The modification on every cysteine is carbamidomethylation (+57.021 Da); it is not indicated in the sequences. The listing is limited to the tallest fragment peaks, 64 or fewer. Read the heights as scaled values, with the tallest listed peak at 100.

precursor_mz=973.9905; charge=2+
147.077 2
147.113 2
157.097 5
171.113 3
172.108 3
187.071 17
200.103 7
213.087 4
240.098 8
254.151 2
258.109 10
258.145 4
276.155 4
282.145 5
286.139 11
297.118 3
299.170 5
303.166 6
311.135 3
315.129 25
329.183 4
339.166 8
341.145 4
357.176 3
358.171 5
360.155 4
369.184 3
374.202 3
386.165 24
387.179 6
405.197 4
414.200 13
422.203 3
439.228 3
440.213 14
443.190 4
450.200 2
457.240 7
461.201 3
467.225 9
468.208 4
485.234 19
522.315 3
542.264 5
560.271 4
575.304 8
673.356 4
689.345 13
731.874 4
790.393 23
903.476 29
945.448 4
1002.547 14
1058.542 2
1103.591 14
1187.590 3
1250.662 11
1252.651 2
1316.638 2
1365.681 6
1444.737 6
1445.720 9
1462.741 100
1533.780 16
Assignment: VGEQAPDFTVLTNGLEEK, probability 0.99
Mass error: +1.6 ppm | Matched intensity: 82% | Bonds covered: 15 of 17 | Protein's organism: Bacillus atrophaeus | Precursor neutral mass: 1945.966 Da | Residues the ladder does not order: V1-G2, G14-L15
Peak assignments: 147.113 is y1, 157.097 is b2, 171.113 is internal-GL, 172.108 is internal-QA-28, 187.071 is internal-GE, 200.103 is internal-QA, 213.087 is internal-PD, 240.098 is internal-EQ-18, 258.109 is internal-EQ, 258.145 is a3, 276.155 is y2, 286.139 is b3, 297.118 is internal-GEQ-18, 315.129 is internal-GEQ, 329.183 is internal-LTN, 360.155 is internal-PDF, 386.165 is internal-GEQA, 405.197 is y3, 414.200 is b4, 457.240 is a5, 461.201 is internal-PDFT, 467.225 is b5-18, 468.208 is b5-17, 485.234 is b5, 560.271 is internal-PDFTV, 575.304 is y5, 673.356 is internal-PDFTVL, 689.345 is y6, 731.874 is y13^2+, 790.393 is y7, 903.476 is y8, 1002.547 is y9, 1103.591 is y10, 1250.662 is y11, 1365.681 is y12, 1444.737 is y13-18, 1445.720 is y13-17, 1462.741 is y13, 1533.780 is y14

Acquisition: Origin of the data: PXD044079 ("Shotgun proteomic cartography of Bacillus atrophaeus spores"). organism=Bacillus atrophaeus ATCC 9372. Conditions of this sample: strain: ATCC 9372; material: spores; extract: SDS-PAGE single band, trypsin digest. Digestion enzyme: trypsin. Analysis was carried out on Q Exactive HF.